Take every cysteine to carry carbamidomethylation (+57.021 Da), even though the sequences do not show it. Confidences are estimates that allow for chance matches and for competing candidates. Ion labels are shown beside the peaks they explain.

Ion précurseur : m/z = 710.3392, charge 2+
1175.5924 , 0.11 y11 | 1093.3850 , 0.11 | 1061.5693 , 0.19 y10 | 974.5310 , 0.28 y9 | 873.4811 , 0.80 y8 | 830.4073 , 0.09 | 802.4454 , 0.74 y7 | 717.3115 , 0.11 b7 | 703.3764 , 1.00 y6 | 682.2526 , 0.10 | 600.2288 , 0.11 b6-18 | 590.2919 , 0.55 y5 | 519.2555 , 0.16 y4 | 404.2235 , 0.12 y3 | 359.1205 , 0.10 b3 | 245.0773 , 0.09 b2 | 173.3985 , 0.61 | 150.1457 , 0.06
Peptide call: DENSTAVLADQTR (firm, 99%)
Mods: none
Chemical formula: C56H94N18O25
Mass error: +0.1 ppm
Share of listed intensity explained: 82%
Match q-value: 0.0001
Protein's organism: Ferrimicrobium acidiphilum
Measured neutral mass: 1418.664 Da

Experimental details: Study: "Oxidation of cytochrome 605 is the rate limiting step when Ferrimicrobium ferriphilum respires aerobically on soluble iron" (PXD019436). Organism of origin: Ferrimicrobium acidiphilum DSM 19497. Sample conditions: run type: fraction series; strain: DSM 19497; material: cells; fraction: basic reverse phase fraction 02. Proteolytic enzyme: trypsin. Instrument: Orbitrap Fusion, HCD.